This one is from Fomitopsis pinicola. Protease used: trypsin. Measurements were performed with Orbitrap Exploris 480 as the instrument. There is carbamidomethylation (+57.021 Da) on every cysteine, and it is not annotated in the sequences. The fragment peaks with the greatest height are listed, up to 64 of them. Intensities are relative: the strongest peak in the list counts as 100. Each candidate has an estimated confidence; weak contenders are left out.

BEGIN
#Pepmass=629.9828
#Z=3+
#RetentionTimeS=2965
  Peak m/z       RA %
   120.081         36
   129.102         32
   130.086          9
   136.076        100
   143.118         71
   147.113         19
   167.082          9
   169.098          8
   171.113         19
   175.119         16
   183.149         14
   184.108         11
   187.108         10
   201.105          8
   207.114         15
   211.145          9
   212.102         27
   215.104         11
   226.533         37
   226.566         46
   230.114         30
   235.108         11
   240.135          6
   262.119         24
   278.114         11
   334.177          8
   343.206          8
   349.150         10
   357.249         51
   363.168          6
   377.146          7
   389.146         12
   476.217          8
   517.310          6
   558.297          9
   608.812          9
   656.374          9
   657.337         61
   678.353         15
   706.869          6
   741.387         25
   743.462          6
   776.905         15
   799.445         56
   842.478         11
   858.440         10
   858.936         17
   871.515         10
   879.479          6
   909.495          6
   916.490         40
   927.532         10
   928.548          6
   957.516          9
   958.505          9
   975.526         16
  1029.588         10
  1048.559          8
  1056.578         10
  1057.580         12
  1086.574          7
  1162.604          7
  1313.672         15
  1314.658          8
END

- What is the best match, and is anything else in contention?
  VDFNVPMQDGKVTNPAR - 99%

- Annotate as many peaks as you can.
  {"F immonium": 120.081, "y1": 175.119, "a2": 187.108, "b2": 215.104, "a3": 334.177, "y3": 343.206, "b4": 476.217, "y5": 558.297, "y11^2": 608.812, "y12^2": 657.337, "y13^2": 706.869, "y8": 842.478, "y9": 957.516, "y12": 1313.672}

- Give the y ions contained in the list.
  y1, y3, y5, y8, y9, y11, y12 and y13.

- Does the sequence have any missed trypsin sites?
  Number missed: 1, directly after K11.

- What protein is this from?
  Phosphoglycerate kinase (DAEQUDRAFT_729819, A0A165NDY9, Daedalea quercina), residues 23 to 39 (shared; other genes: 1).

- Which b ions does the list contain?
  b2 and b4.